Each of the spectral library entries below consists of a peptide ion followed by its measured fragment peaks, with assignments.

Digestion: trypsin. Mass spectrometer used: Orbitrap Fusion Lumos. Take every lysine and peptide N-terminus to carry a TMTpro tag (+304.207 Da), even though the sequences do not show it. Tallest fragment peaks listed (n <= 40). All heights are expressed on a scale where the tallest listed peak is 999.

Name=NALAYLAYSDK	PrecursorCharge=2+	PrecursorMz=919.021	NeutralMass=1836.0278
m/z,norm. int.,ion
226.819,999,
226.837,96,
230.170,194,
305.214,174,tag ion
388.288,63,
419.258,241,b1
451.321,377,y1
462.299,106,a2
477.048,61,
490.295,275,b2
566.349,145,y2
575.385,65,a3
603.379,395,b3
646.425,61,a4
653.379,223,y3
674.414,446,b4
745.394,65,
809.482,85,a5
816.441,221,y4
818.456,82,
837.479,417,b5
887.479,335,y5
898.185,70,
910.018,91,precursor-18^2
950.559,303,b6
1000.566,204,y6
1021.599,277,b7
1109.106,68,
1161.615,62,
1163.627,159,y7
1184.659,110,b8
1234.665,140,y8
1268.722,82,
1386.720,139,b10
1418.766,173,
1630.857,71,
1675.915,125,
1677.902,129,
1679.910,223,
1681.913,190,
END
Confidence: confident

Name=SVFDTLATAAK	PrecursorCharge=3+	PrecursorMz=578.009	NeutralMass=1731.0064
m/z,norm. int.,ion
136.076,262,
226.814,907,
226.830,846,
230.170,117,
239.095,129,
240.095,151,
274.689,165,
285.009,141,
299.062,131,
300.061,152,
355.069,407,
356.070,459,
377.208,113,
427.733,113,
451.320,999,y1
455.225,249,
475.271,109,
491.315,308,b2
522.357,478,y2
548.372,977,
550.388,293,
554.292,215,
562.352,125,
580.362,210,
593.395,276,y3
623.292,132,
638.384,169,b3
640.343,120,
668.335,929,
694.348,285,
694.445,160,y4
706.480,200,
716.460,517,
745.438,122,
753.414,415,b4
799.378,327,
807.526,179,
836.449,263,b5-18
854.459,520,b5
879.461,183,
END
Confidence: confident